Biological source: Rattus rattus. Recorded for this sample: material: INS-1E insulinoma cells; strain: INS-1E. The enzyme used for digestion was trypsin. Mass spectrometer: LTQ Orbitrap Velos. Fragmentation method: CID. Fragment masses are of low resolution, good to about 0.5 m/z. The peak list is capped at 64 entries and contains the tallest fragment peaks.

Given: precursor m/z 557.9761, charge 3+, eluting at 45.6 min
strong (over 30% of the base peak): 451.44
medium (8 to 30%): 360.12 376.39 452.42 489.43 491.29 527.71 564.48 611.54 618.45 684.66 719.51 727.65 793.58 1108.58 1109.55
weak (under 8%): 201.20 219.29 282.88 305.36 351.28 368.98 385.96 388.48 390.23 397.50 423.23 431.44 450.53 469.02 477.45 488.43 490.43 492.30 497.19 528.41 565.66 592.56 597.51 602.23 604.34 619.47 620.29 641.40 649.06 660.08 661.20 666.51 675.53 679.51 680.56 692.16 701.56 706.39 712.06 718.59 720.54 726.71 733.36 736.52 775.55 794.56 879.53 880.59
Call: [iTRAQ8plex]-ALETC[Carbamidomethyl]GGDLK[iTRAQ8plex]
Match confidence: 0.99
Theoretical neutral mass: 1670.9123 Da; Precursor error: -3.5 ppm; Share of listed intensity explained: 66%; Backbone bonds with an ion: 9 of 9; Source protein: Elongation factor Ts, mitochondrial (Tsfm, Q9QYU2); Protein positions: 66-75; Order not fixed by the main ion series: none
Peak labels: 376.39 [b1]; 397.50 [y5 2+]; 451.44 [y1]; 452.42 [y1 iso1]; 477.45 [y6 2+]; 489.43 [b2]; 490.43 [b2 iso1]; 527.71 [y7 2+]; 564.48 [y2]; 565.66 [y2 iso1]; 592.56 [y8 2+]; 611.54 [b9 2+]; 618.45 [b3]; 619.47 [b3 iso1]; 649.06 [y9 2+]; 679.51 [y3]; 680.56 [y3 iso1]; 701.56 [b4-H2O]; 718.59 [y4-H2O]; 719.51 [b4]; 720.54 [b4 iso1]; 736.52 [y4]; 775.55 [y5-H2O]; 793.58 [y5]; 794.56 [y5 iso1]; 879.53 [b5]; 880.59 [b5 iso1]; 1108.58 [b8]; 1109.55 [b8 iso1]